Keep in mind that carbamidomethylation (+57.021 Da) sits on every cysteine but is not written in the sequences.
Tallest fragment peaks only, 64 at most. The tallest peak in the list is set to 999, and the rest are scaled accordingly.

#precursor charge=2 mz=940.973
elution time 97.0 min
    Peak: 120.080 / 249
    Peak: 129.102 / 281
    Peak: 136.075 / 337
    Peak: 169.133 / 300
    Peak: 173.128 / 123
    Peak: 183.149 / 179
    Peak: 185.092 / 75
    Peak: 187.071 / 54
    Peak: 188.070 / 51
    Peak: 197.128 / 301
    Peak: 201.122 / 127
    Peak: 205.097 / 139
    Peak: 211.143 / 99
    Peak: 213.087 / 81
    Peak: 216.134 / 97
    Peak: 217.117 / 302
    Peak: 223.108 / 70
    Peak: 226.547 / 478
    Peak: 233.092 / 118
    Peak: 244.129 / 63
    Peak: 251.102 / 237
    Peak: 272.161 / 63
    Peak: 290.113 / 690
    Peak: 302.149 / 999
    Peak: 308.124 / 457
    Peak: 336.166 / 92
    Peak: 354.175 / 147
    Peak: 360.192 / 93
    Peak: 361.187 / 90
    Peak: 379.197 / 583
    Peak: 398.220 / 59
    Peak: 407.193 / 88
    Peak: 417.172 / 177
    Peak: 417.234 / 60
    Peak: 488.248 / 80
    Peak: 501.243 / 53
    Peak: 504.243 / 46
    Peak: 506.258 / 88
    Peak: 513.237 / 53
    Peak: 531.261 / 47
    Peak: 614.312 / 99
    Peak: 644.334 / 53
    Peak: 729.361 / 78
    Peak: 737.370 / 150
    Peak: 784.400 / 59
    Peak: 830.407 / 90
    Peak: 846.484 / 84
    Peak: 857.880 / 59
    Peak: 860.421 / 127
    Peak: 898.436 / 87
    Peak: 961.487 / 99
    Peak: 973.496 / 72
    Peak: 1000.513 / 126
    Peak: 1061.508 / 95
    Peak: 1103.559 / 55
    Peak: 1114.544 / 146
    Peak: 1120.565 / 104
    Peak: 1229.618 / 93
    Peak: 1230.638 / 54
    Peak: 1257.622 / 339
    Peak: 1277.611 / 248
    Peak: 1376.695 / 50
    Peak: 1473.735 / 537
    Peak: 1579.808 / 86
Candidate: SIAYAIKVDEAGFVDPW
Confidence: 0.75
Alternatives: none close
Measured neutral mass: 1879.931 Da
Peak annotations:
ion	m/z
y2	302.15
imm(Y)	136.08
imm(F)	120.08
y3	417.17
y1	205.10
b2	201.12
a2	173.13
b16-NH3^2	830.41
b5	506.26
b15	1579.81
b5-H2O	488.25
b3	272.16

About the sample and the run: Species: Fervidobacterium pennivorans DSM 9078. Conditions of this sample: strain: DSM 9078; genome: CP003260. Peptides were produced with trypsin as the protease. What were the spectra measured on? Orbitrap Exploris 480.